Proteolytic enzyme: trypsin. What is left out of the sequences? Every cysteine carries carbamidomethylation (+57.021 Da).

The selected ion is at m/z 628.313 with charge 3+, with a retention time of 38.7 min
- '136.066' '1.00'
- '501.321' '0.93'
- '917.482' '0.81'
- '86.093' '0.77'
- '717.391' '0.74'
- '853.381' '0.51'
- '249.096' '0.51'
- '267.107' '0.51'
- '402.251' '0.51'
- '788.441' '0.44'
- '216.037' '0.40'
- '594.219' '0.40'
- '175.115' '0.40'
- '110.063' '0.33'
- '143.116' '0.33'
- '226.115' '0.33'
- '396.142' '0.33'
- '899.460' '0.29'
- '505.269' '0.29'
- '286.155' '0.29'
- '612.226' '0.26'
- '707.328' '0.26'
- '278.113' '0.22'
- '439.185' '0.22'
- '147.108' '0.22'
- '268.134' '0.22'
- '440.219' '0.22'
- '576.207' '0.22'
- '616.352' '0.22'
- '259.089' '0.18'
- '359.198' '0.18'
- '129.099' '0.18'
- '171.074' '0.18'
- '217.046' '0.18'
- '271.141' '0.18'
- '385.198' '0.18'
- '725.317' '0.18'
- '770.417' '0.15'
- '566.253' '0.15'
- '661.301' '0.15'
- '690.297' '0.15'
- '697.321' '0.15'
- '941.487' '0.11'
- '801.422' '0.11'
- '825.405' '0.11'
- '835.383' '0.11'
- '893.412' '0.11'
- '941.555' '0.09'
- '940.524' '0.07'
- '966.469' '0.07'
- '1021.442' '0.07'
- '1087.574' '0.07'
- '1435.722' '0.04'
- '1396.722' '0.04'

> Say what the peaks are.
175.115 → y1+
249.096 → b2-H2O+
267.107 → b2+
286.155 → y2-NH3+
359.198 → y6++
396.142 → b3+
402.251 → y3+
501.321 → y4+
594.219 → b5-H2O+
612.226 → b5+
616.352 → y5+
697.321 → a6+
707.328 → b6-H2O+
717.391 → y6+
725.317 → b6+
770.417 → y7-H2O+
788.441 → y7+
835.383 → b8-H2O+
853.381 → b8+
899.460 → y8-H2O+
917.482 → y8+
966.469 → b9+
1087.574 → y10+

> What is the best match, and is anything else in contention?
EHEDTLAGIEATDVVQR, probability 99%

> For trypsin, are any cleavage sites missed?
No.